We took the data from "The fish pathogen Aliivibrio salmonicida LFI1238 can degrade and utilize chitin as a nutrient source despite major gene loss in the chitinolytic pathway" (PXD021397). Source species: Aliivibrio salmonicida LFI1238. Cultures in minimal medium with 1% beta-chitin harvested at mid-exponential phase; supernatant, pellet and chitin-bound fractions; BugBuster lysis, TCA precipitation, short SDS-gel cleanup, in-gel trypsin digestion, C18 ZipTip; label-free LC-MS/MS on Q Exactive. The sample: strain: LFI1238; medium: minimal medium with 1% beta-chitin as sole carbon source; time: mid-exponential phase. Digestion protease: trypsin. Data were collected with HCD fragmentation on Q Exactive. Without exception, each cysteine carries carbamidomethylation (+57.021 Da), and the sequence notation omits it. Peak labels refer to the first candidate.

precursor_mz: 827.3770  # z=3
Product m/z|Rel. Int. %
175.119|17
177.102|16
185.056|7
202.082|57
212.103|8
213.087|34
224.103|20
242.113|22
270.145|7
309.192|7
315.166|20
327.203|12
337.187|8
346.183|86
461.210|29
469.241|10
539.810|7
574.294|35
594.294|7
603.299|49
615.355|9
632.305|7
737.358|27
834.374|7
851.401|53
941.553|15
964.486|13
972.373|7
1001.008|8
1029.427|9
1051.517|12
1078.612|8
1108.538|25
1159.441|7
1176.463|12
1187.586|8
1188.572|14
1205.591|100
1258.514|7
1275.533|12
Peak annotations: 175.119 (y1 +R) | 346.183 (y3 +GN) | 461.210 (y4 +D) | 574.294 (y5 +I) | 737.358 (y6 +Y) | 851.401 (y7 +N) | 964.486 (y8 +I) | 1051.517 (y9 +S) | 1108.538 (y10 +G) | 1205.591 (y11 +P) | 603.299 (y11++) | 1029.427 (b10) | 1176.463 (b11 +M[+15.9949]) | 1275.533 (b12 +V) | 834.374 (y7-NH3) | 1187.586 (y11-H2O) | 1188.572 (y11-NH3) | 594.294 (y11-H2O++) | 1159.441 (b11-NH3) | 1258.514 (b12-NH3) | 177.102 (a2) | 212.103 (int. PN) | 213.087 (int. PD) | 224.103 (int. PGS-H2O) | 242.113 (int. PGS) | 315.166 (int. SIN) | 469.241 (int. PGSIN) | 632.305 (int. PGSINY)
Proposed peptides:
#1 GFPDPNTNEGM[+15.9949]VPGSINYIDGNR, 99%
Modifications: oxidation on M11
Calculated mass: 2479.1074 Da
Mass error: +0.7 ppm
Share of listed intensity explained: 81%
Bond coverage: 12 of 22
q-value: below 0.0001
Protein's organism: Aliivibrio salmonicida
Measured neutral mass: 2479.109 Da
Order not shown by the fragments: G1-G10, G21-N22